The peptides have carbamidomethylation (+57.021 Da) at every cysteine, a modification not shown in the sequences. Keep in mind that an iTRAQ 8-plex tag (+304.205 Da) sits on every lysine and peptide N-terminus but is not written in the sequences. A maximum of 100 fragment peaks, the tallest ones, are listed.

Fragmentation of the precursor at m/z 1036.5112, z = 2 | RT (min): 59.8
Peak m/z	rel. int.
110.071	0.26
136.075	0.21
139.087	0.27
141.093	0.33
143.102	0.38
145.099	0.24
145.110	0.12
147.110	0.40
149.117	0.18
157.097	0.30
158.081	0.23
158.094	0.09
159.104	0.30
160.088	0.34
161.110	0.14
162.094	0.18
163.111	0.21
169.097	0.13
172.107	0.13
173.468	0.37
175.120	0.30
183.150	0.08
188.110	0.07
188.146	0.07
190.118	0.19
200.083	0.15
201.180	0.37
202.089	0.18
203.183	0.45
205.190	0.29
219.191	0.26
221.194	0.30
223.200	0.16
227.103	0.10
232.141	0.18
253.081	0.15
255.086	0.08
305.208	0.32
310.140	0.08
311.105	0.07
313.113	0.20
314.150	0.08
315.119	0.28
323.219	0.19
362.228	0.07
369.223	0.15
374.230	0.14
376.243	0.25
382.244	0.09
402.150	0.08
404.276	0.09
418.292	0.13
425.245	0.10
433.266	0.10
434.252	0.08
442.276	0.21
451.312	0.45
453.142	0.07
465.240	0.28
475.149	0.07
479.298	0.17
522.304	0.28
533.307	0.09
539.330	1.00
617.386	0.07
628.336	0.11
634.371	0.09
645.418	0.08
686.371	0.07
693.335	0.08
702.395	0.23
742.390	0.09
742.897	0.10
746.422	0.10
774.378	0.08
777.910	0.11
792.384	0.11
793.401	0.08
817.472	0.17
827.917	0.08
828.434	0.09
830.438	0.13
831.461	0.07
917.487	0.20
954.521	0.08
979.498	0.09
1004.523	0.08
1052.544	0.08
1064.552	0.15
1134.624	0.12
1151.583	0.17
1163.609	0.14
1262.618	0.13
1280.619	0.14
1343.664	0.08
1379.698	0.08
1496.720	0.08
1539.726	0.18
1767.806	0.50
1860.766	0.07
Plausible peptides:
  PMCVESFSQYPPLGR | 0.99
Precursor mass error: -4.6 ppm
Intensity explained: 22%
Measured neutral mass: 2071.008 Da
Peak identities:
immonium Y	136.075
y(1)-NH3	158.094
y(1)	175.120
y(2)	232.141
y(4)-NH3	425.245
y(4)	442.276
y(5)-NH3	522.304
b(2)	533.307
y(5)	539.330
b(3)	693.335
y(6)	702.395
y(8)	917.487
y(9)	1064.552
y(10)	1151.583
y(11)-H2O	1262.618
y(11)	1280.619
y(12)	1379.698
y(13)	1539.726

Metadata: Sample: Sus scrofa domesticus. Conditions of this sample: run type: fraction series; strain: Duroc x Landrace x Large White crossbred; material: longissimus dorsi skeletal muscle; multiplexed diets: control (1.31% lysine), lysine deficiency (0.83% lysine), lysine rescue, pooled reference; fraction: 8. The proteins underwent trypsin digestion. Run on Orbitrap Fusion, fragmented with HCD.